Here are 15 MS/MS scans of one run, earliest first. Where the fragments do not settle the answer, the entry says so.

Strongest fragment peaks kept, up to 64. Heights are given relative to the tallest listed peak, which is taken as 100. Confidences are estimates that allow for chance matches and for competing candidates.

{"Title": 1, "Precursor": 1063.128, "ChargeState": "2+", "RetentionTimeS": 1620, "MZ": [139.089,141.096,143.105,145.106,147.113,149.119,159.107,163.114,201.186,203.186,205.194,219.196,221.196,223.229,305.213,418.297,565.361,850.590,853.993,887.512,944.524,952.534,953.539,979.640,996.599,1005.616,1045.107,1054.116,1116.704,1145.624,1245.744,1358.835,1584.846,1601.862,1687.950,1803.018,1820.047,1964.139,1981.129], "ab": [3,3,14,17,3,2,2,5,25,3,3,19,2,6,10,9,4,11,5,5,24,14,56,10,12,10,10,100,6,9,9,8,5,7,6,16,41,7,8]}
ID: [+304.2054]-LK[+304.2054]EHELSNK[+304.2054]N selected as M+1
Match confidence: 0.99
Modified residues: an iTRAQ 8-plex tag on the N-terminus, an iTRAQ 8-plex tag on K2 and an iTRAQ 8-plex tag on K9
Protein match: Putative methionine gamma-lyase (Lalb_Chr02g0149571, A0A6A4QZE4)
Position in protein: 355-364
Identified fragments: 565.36 = y2 +K[+304.2054]N; 1145.62 = y7; 853.99 = y9++ +K[+304.2054]E; 418.30 = b1 +[+304.2054]-L; 850.59 = b2 +K[+304.2054]; 979.64 = b3 +E; 1116.70 = b4 +H; 1245.74 = b5 +E; 1358.84 = b6 +L; 996.60 = b9++ +SNK[+304.2054]; 1054.12 = parent-NH3++; 305.21 = tag ion

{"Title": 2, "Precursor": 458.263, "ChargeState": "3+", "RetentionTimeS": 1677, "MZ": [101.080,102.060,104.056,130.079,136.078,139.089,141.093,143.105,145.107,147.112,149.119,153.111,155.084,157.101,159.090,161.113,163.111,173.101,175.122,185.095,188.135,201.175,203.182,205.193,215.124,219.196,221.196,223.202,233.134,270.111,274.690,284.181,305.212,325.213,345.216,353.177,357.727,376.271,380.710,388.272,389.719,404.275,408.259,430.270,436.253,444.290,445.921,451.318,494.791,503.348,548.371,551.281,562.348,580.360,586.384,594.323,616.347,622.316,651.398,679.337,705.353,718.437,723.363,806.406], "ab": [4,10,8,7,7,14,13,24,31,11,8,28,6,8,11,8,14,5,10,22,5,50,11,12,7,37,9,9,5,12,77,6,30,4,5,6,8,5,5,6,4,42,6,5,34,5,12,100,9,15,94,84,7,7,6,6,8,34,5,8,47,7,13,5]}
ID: [+304.2054]-MDATTPK[+304.2054] selected as M+1
Match confidence: 0.99
Modified residues: an iTRAQ 8-plex tag on the N-terminus and an iTRAQ 8-plex tag on K7
Identified fragments: 451.32 = y1 +K[+304.2054]; 548.37 = y2 +P; 274.69 = y2++; 325.21 = y3++ +T; 436.25 = b1 +[+304.2054]-M; 551.28 = b2 +D; 622.32 = b3 +A; 723.36 = b4 +T; 705.35 = b4-H2O; 806.41 = b5-H2O; 408.26 = a1; 594.32 = a3; 305.21 = tag ion

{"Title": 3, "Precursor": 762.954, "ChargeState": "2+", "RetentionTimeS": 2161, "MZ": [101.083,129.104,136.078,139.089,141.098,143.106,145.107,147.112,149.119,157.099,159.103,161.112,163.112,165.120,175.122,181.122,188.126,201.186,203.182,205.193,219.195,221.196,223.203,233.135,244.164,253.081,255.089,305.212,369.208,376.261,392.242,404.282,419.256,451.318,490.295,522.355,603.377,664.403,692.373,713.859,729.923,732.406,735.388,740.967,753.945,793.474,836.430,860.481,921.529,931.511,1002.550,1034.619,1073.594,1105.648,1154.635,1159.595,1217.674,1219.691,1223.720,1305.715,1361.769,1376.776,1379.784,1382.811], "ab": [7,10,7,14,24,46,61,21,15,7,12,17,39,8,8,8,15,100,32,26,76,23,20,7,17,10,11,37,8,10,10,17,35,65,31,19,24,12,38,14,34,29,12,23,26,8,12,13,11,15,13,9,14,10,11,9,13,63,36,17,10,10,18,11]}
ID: [+304.2054]-NAIQEAAAK[+304.2054] selected as M+1
Match confidence: 0.99
Modified residues: an iTRAQ 8-plex tag on the N-terminus and an iTRAQ 8-plex tag on K9
Protein match: CN hydrolase domain-containing protein (LLUT_LOCUS6816, A0AAV1W9U4)
Position in protein: 98-106
Identified fragments: 451.32 = y1 +K[+304.2054]; 522.36 = y2 +A; 793.47 = y5 +EAA; 921.53 = y6 +Q; 1034.62 = y7 +I; 1105.65 = y8 +A; 419.26 = b1 +[+304.2054]-N; 490.30 = b2 +A; 603.38 = b3 +I; 860.48 = b5 +QE; 931.51 = b6 +A; 1002.55 = b7 +A; 1073.59 = b8 +A; 753.95 = parent-NH3++; 305.21 = tag ion

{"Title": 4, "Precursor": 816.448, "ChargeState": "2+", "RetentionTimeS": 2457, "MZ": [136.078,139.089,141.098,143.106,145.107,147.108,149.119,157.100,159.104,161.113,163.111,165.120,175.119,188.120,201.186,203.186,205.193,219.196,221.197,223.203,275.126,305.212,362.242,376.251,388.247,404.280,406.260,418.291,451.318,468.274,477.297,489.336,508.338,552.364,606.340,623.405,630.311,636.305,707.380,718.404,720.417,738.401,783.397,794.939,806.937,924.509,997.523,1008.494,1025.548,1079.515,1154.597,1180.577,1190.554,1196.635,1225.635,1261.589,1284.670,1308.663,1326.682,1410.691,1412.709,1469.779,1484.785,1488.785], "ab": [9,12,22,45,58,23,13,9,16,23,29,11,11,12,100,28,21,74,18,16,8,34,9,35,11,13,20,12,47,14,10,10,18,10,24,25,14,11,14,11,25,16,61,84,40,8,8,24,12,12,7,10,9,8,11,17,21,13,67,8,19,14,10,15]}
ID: [+304.2054]-TAETWDATK[+304.2054] selected as M+1
Match confidence: 0.99
Modified residues: an iTRAQ 8-plex tag on the N-terminus and an iTRAQ 8-plex tag on K9
Protein match: Late embryogenesis abundant protein ECP63-like domain-containing protein (LLUT_LOCUS17989, A0AAV1X5B3)
Position in protein: 241-249
Identified fragments: 451.32 = y1 +K[+304.2054]; 552.36 = y2 +T; 623.41 = y3 +A; 924.51 = y5 +WD; 1025.55 = y6 +T; 1154.60 = y7 +E; 1225.64 = y8 +A; 406.26 = b1 +[+304.2054]-T; 477.30 = b2 +A; 606.34 = b3 +E; 707.38 = b4 +T; 1008.49 = b6 +WD; 1180.58 = b8 +AT; 720.42 = y4-H2O; 806.94 = parent-H2O++; 305.21 = tag ion

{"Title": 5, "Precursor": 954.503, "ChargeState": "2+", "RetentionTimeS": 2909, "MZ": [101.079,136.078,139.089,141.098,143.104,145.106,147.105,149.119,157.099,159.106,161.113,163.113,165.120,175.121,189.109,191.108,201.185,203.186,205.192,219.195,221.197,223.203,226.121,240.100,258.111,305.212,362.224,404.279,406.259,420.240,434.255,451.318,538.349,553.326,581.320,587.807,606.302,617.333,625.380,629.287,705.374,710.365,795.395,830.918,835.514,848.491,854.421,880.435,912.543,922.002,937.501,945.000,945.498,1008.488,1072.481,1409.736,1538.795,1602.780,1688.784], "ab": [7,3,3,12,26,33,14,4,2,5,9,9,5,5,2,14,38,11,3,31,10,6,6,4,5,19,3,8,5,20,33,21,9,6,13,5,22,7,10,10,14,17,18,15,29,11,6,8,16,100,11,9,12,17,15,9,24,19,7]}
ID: [+304.2054]-EFESM[+15.9949]QPLSSK[+304.2054] selected as M+1
Match confidence: 0.99
Modified residues: an iTRAQ 8-plex tag on the N-terminus, oxidation on M5 and an iTRAQ 8-plex tag on K11
Identified fragments: 451.32 = y1 +K[+304.2054]; 538.35 = y2 +S; 625.38 = y3 +S; 835.51 = y5 +PL; 434.26 = b1 +[+304.2054]-E; 581.32 = b2 +F; 710.37 = b3 +E; 1072.48 = b6 +SM[+15.9949]Q; 880.44 = b5-CH4SO; 1008.49 = b6-CH4SO; 406.26 = a1; 553.33 = a2; 922.00 = parent-CH4SO++; 945.00 = parent-H2O++; 945.50 = parent-NH3++; 305.21 = tag ion

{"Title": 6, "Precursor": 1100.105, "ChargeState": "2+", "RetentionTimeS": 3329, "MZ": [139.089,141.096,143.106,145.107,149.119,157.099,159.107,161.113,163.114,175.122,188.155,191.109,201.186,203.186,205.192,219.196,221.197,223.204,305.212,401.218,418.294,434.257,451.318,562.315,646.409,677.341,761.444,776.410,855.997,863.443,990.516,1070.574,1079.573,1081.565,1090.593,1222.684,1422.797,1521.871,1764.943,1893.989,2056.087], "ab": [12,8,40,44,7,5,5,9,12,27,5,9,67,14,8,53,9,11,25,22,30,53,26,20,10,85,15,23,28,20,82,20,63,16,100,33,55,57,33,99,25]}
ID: [+304.2054]-EQDVSLGANK[+304.2054]FPER selected as M+1
Match confidence: 0.99
Modified residues: an iTRAQ 8-plex tag on the N-terminus and an iTRAQ 8-plex tag on K10
Identified fragments: 175.12 = y1 +R; 401.22 = y3 +PE; 1222.68 = y8; 1422.80 = y10 +SL; 1521.87 = y11 +V; 761.44 = y11++; 1764.94 = y13 +QD; 434.26 = b1 +[+304.2054]-E; 562.32 = b2 +Q; 677.34 = b3 +D; 776.41 = b4 +V; 863.44 = b5 +S; 1090.59 = parent-H2O++; 305.21 = tag ion

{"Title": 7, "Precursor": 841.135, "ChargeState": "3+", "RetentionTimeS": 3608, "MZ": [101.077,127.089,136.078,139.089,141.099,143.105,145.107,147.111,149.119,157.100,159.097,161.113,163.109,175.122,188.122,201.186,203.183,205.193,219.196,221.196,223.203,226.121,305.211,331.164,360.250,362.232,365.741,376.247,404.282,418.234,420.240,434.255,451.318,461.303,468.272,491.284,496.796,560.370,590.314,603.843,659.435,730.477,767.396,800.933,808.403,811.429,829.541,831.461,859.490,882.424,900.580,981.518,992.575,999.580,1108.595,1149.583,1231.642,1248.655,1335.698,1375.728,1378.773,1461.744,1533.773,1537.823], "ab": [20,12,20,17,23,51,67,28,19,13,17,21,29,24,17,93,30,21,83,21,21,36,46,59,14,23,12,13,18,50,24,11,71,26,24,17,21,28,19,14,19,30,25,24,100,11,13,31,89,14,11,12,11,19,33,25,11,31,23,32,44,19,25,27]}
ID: [+304.2054]-GVVVAVASPDDVDAANK[+304.2054]ER selected as M+1
Match confidence: 0.90
Modified residues: an iTRAQ 8-plex tag on the N-terminus and an iTRAQ 8-plex tag on K17
Protein match: Putative metalloenzyme, LuxS/M16 peptidase, peptidase M16C associated (Lalb_Chr16g0376231, A0A6A5MJZ8)
Position in protein: 1060-1078
Identified fragments: 175.12 = y1 +R; 992.58 = y6; 496.80 = y6++; 603.84 = y8++ +VD; 1533.77 = y11 +PDD; 767.40 = y11++; 362.23 = b1 +[+304.2054]-G; 461.30 = b2 +V; 560.37 = b3 +V; 659.44 = b4 +V; 730.48 = b5 +A; 829.54 = b6 +V; 900.58 = b7 +A; 305.21 = tag ion

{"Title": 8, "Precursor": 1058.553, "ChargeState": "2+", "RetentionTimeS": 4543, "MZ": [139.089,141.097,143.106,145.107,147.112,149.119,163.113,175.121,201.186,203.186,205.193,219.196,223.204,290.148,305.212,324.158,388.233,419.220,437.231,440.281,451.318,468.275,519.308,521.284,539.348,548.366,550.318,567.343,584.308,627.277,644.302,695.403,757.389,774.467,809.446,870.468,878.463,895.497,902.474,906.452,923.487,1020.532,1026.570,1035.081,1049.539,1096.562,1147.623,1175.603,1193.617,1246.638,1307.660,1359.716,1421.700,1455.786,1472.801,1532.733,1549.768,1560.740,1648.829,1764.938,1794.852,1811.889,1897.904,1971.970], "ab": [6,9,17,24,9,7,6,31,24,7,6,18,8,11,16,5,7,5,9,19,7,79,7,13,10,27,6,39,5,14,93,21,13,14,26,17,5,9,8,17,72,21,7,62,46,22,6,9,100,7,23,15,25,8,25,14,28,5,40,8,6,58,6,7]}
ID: no peptide assigned

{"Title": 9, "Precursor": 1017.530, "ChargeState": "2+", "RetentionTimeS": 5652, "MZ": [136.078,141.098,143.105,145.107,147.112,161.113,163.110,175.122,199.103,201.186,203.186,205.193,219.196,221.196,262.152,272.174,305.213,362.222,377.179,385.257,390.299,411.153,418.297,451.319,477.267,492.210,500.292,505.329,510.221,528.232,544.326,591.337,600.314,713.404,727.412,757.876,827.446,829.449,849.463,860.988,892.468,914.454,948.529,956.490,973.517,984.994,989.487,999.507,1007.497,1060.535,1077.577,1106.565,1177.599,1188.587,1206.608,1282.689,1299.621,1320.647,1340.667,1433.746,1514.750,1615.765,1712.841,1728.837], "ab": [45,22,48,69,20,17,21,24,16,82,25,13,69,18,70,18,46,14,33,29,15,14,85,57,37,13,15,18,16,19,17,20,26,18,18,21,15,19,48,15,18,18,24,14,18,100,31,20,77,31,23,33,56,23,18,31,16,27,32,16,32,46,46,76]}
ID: [+304.2054]-ISTQDVEENIC[+45.9877]K[+304.2054] selected as M+1
Match confidence: 0.99
Modified residues: an iTRAQ 8-plex tag on the N-terminus, methylthio (MMTS) blocking on C11 and an iTRAQ 8-plex tag on K12
Protein match: 40S ribosomal protein S13 (Lalb_Chr16g0389641, A0A6A5MIL6)
Position in protein: 28-39
Identified fragments: 451.32 = y1 +K[+304.2054]; 600.31 = y2 +C[+45.9877]; 713.40 = y3 +I; 827.45 = y4 +N; 956.49 = y5 +E; 1299.62 = y8 +DVE; 1615.77 = y11 +STQ; 418.30 = b1 +[+304.2054]-I; 505.33 = b2 +S; 849.46 = b5 +TQD; 948.53 = b6 +V; 1077.58 = b7 +E; 1206.61 = b8 +E; 1320.65 = b9 +N; 1433.75 = b10 +I; 1060.54 = b7-NH3; 390.30 = a1; 305.21 = tag ion

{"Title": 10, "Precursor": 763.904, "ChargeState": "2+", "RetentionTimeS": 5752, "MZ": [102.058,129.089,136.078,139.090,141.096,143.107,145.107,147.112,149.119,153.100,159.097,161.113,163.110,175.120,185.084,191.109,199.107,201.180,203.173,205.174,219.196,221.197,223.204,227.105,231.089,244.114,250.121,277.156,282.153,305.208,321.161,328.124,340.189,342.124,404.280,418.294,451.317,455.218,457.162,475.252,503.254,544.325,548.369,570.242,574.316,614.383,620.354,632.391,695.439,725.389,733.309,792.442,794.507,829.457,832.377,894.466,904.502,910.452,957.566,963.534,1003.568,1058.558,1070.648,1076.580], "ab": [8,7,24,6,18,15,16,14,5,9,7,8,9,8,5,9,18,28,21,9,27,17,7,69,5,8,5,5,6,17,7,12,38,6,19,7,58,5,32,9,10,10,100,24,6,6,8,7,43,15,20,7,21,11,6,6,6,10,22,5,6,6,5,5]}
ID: DDPELYVFPK[+304.2054]
Match confidence: 0.99
Modified residues: an iTRAQ 8-plex tag on K10
Identified fragments: 451.32 = y1 +K[+304.2054]; 548.37 = y2 +P; 695.44 = y3 +F; 794.51 = y4 +V; 957.57 = y5 +Y; 1070.65 = y6 +L; 457.16 = b4; 570.24 = b5 +L; 733.31 = b6 +Y; 832.38 = b7 +V; 340.19 = internal PEL; 136.08 = Y immonium

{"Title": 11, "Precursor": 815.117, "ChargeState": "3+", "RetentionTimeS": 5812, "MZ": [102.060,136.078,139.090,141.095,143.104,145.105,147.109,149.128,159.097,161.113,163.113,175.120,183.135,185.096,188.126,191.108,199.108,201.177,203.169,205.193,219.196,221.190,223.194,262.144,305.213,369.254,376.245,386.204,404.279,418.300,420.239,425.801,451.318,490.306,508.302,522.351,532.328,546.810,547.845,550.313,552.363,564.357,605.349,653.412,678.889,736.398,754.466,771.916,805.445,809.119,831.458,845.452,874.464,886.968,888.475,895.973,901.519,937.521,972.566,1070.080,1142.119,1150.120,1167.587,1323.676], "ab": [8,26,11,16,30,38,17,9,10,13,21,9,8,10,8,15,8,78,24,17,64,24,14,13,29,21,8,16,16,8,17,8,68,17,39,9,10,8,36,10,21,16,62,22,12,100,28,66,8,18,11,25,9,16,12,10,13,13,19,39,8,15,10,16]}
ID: [+304.2054]-K[+304.2054]LEDDFDAFTTTK[+304.2054]
Match confidence: 0.75
Identified fragments: 451.32 = y1 +K[+304.2054]; 552.36 = y2 +T; 653.41 = y3 +T; 754.47 = y4 +T; 901.52 = y5 +F; 972.57 = y6 +A; 425.80 = b2++ +[+304.2054]-K[+304.2054]L; 605.35 = b5++ +EDD; 678.89 = b6++ +F; 736.40 = b7++ +D; 771.92 = b8++ +A; 845.45 = b9++ +F; 895.97 = b10++ +T; 886.97 = b10-H2O++; 809.12 = parent-H2O+++; 305.21 = tag ion

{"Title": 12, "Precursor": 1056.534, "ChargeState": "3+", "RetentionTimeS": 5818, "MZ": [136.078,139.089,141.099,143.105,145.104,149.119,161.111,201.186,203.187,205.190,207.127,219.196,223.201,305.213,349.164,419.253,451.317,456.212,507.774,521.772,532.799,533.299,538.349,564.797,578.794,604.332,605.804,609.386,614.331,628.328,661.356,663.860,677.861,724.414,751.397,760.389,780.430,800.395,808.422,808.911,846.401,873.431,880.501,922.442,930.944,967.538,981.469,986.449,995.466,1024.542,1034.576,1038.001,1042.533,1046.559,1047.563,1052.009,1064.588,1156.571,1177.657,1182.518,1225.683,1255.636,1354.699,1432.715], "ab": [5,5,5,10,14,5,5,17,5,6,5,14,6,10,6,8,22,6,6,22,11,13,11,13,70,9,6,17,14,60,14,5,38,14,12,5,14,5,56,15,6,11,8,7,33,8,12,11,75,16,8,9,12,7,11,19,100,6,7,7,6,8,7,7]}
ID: [+304.2054]-NNAGFPHNVVFDEDEIPSGVDASK[+304.2054] selected as M+1
Match confidence: 0.99
Modified residues: an iTRAQ 8-plex tag on the N-terminus and an iTRAQ 8-plex tag on K24
Protein match: Plastocyanin (Lalb_Chr03g0033581, A0A6A4QVJ7)
Position in protein: 98-121
Identified fragments: 451.32 = y1 +K[+304.2054]; 538.35 = y2 +S; 609.39 = y3 +A; 724.41 = y4 +D; 880.50 = y6 +GV; 967.54 = y7 +S; 1064.59 = y8 +P; 532.80 = y8++; 1177.66 = y9 +I; 419.25 = b1 +[+304.2054]-N; 533.30 = b2 +N; 604.33 = b3 +A; 661.36 = b4 +G; 808.42 = b5 +F; 1042.53 = b7 +PH; 521.77 = b7++; 1156.57 = b8 +N; 578.79 = b8++; 1255.64 = b9 +V; 628.33 = b9++; 1354.70 = b10 +V; 677.86 = b10++; 751.40 = b11++ +F; 808.91 = b12++ +D; 873.43 = b13++ +E; 930.94 = b14++ +D; 995.47 = b15++ +E; 1052.01 = b16++ +I; 1047.56 = y8-NH3; 800.40 = b12-NH3++; 922.44 = b14-NH3++; 986.45 = b15-H2O++; 780.43 = a5; 349.16 = internal PHN; 456.21 = internal PSGVD; 305.21 = tag ion

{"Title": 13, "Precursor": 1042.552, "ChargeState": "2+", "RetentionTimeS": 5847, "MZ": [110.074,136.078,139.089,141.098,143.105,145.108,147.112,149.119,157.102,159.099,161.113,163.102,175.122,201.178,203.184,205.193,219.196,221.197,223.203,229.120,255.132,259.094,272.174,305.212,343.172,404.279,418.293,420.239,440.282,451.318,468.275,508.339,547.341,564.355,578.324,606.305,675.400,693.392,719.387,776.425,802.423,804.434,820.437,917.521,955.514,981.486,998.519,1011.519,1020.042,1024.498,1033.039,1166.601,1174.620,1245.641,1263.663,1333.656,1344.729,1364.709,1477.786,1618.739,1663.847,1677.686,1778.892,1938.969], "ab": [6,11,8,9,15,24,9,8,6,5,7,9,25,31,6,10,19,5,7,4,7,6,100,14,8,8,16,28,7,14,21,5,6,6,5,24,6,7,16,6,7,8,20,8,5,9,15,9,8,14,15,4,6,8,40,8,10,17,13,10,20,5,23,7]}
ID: [+304.2054]-DGEITPGISSEEYILR selected as M+1
Match confidence: 0.99
Modified residues: an iTRAQ 8-plex tag on the N-terminus
Identified fragments: 175.12 = y1 +R; 564.36 = y4 +YIL; 693.39 = y5 +E; 1166.60 = y10; 1263.66 = y11 +P; 1364.71 = y12 +T; 1477.79 = y13 +I; 1663.85 = y15 +GE; 420.24 = b1 +[+304.2054]-D; 606.31 = b3 +GE; 719.39 = b4 +I; 820.44 = b5 +T; 1174.62 = b9; 804.43 = y6-H2O; 1245.64 = y11-H2O; 802.42 = b5-H2O; 1033.04 = parent-H2O++; 136.08 = Y immonium; 305.21 = tag ion

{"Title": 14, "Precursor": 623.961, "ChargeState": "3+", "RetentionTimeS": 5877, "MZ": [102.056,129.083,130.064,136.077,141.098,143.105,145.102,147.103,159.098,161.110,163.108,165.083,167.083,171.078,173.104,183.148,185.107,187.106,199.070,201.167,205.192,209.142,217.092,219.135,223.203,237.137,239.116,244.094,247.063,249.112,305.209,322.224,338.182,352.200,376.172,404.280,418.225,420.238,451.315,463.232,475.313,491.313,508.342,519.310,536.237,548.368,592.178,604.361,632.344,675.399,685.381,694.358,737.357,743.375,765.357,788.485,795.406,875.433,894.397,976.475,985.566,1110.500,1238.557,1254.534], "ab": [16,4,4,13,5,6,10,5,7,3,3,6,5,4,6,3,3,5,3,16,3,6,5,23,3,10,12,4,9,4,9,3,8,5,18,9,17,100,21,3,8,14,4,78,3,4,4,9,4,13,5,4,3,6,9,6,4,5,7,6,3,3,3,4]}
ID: [+304.2054]-DVPC[+45.9877]ETDQLTHVY
Match confidence: 0.99
Modified residues: an iTRAQ 8-plex tag on the N-terminus and methylthio (MMTS) blocking on C4
Identified fragments: 632.34 = y5; 875.43 = y7 +DQ; 976.48 = y8 +T; 1254.53 = y10 +C[+45.9877]E; 420.24 = b1 +[+304.2054]-D; 519.31 = b2 +V; 765.36 = b4 +PC[+45.9877]; 894.40 = b5 +E; 1238.56 = b8 +TDQ; 743.38 = y6-NH3; 491.31 = a2; 209.14 = internal HV-CO; 237.14 = internal HV; 239.12 = internal TH; 244.09 = internal DQ; 338.18 = internal THV; 352.20 = internal LTH; 592.18 = internal PC[+45.9877]ETD; 102.06 = E immonium; 136.08 = Y immonium

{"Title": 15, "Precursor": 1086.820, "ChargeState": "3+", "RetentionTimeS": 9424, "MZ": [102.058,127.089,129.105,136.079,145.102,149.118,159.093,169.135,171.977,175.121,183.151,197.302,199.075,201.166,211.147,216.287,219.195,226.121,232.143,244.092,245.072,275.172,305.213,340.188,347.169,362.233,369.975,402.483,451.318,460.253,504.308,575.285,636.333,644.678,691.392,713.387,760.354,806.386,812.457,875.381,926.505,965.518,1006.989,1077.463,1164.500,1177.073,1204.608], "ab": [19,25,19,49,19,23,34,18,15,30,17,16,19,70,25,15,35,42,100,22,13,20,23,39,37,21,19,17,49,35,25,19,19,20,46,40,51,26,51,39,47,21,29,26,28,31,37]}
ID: [+304.2054]-GFGFVNFN[+0.9840]SDESASTAQTAM[+15.9949]DGQDLN[+0.9840]GR
Match confidence: 0.40
Alternative assignments: [+304.2054]-GFGFVNFNSDESASTAQTAM[+15.9949]DGQDLN[+0.9840]GR selected as M+1 (confidence 0.25); [+304.2054]-GFGFVNFNSDESASTAQ[+0.9840]TAM[+15.9949]DGQDLN[+0.9840]GR (confidence 0.15)
Identified fragments (best match): 175.12 = y1 +R; 232.14 = y2 +G; 347.17 = y3 +N[+0.9840]; 460.25 = y4 +L; 575.29 = y5 +D; 760.35 = y7 +GQ; 875.38 = y8 +D; 362.23 = b1 +[+304.2054]-G; 713.39 = b4 +FGF; 812.46 = b5 +V; 926.51 = b6 +N; 305.21 = tag ion

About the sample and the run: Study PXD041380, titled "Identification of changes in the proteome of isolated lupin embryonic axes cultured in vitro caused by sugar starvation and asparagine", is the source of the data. Organisms in this study: Lupinus albus and Lupinus mutabilis. The study asks how sugar starvation and asparagine feeding change the proteome of lupin embryonic axes, with a focus on lipid breakdown, peroxisomes and autophagy. Embryonic axes of white lupin and Andean lupin were isolated from imbibed seeds and cultured for 96 h in the dark on Heller medium with or without 60 mM sucrose, each with or without 35 mM asparagine. Proteins were compared by multiplexed iTRAQ labelling in three independent experiments. Experimental condition: material: embryonic axes; time: 96 h in vitro culture; medium: Heller medium. Digestion of the proteins employed trypsin. What were the spectra measured on? Q Exactive.